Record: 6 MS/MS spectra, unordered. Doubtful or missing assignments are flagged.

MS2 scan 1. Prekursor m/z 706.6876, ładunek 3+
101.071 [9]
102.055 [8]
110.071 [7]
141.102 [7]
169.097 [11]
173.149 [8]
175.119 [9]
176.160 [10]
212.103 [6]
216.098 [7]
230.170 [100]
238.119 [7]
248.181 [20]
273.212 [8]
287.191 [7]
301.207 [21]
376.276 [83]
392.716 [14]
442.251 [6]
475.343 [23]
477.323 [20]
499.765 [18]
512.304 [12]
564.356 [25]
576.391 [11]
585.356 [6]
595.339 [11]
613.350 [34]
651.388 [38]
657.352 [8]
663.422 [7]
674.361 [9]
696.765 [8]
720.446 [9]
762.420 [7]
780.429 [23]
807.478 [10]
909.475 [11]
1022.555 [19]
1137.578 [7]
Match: [TMT6plex]-GQGRSS[Phospho]VDLEESSTK[TMT6plex]
Chance of being right: 55%
Other contenders: [TMT6plex]-GQGRS[Phospho]SVDLEESSTK[TMT6plex] (45%)
Protein's organism: Homo sapiens
Fragment matches under the best match: 376.276 [y1], 477.323 [y2], 564.356 [y3], 651.388 [y4], 780.429 [y5], 909.475 [y6], 1022.555 [y7], 1137.578 [y8], 287.191 [b1], 762.420 [y5-H2O], 392.716 [b6-H3PO4++], 442.251 [b7-H3PO4++], 499.765 [b8-H3PO4++], 101.071 [Imm-Q], 102.055 [Imm-E], 230.170 [intact tag]

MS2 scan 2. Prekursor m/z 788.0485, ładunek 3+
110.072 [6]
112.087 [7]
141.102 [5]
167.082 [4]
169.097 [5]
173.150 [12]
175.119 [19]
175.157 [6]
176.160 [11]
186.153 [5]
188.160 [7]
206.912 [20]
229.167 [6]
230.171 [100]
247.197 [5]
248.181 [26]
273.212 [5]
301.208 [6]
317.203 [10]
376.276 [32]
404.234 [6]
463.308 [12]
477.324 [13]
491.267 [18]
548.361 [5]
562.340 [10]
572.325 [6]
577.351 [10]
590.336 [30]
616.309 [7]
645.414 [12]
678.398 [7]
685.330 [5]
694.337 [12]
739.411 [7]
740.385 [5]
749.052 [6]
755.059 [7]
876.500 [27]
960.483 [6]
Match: unknown

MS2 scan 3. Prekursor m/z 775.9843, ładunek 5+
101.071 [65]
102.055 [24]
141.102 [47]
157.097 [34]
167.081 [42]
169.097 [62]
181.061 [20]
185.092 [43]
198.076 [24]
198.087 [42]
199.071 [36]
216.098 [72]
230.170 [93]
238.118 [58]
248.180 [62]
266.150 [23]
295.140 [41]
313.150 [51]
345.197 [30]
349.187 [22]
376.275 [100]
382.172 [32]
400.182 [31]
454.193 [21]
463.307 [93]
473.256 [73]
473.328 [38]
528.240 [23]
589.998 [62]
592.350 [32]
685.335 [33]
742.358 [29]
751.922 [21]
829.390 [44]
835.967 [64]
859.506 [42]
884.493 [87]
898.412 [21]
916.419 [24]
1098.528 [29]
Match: no peptide assigned

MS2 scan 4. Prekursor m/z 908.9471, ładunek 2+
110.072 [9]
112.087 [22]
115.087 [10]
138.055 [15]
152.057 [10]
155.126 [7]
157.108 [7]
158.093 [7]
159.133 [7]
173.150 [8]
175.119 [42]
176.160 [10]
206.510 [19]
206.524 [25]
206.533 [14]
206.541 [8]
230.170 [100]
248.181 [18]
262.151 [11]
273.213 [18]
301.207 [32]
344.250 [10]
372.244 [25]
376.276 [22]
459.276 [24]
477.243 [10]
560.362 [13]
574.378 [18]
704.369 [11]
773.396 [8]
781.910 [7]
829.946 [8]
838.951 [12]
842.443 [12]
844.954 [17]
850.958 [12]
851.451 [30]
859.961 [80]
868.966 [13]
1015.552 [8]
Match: [TMT6plex]-AASPFRSS[Phospho]VQGASSR
Chance of being right: 85%
Other contenders: [TMT6plex]-AASPFRS[Phospho]SVQGASSR (10%)
Protein's organism: Homo sapiens
Fragment matches under the best match: 175.119 [y1], 262.151 [y2], 477.243 [y5], 704.369 [y7], 301.207 [b1], 372.244 [b2], 459.276 [b3], 157.108 [y1-H2O], 158.093 [y1-NH3], 773.396 [y8-H3PO4], 1015.552 [b8-H3PO4], 273.213 [a1], 344.250 [a2], 859.961 [parent-H3PO4++], 112.087 [Imm-R-NH3], 230.170 [intact tag]

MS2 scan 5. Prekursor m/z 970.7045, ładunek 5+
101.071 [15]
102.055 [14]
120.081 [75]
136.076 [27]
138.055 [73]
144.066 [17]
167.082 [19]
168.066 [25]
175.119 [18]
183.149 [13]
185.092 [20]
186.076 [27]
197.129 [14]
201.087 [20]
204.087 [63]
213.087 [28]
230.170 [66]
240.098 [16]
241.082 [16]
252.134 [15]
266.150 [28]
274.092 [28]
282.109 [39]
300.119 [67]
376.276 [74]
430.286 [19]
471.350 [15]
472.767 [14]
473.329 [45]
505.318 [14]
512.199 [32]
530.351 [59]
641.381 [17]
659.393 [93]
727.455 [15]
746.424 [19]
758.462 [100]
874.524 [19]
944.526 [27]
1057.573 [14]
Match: none found

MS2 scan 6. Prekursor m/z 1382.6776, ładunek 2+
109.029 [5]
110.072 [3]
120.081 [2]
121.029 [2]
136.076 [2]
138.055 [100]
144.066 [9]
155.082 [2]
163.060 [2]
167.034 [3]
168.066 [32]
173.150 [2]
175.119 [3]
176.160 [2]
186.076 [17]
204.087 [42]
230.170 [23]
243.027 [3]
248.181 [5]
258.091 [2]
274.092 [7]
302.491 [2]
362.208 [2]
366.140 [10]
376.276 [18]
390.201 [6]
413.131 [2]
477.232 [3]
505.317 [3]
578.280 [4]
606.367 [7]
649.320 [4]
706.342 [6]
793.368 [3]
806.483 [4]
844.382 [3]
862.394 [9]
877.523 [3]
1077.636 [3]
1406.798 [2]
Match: none found

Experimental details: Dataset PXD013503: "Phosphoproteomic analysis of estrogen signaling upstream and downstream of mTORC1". organism=Homo sapiens. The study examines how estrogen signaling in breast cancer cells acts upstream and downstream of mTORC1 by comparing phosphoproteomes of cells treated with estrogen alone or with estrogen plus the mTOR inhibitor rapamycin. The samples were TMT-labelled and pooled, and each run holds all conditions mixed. Instrument of acquisition: Q Exactive.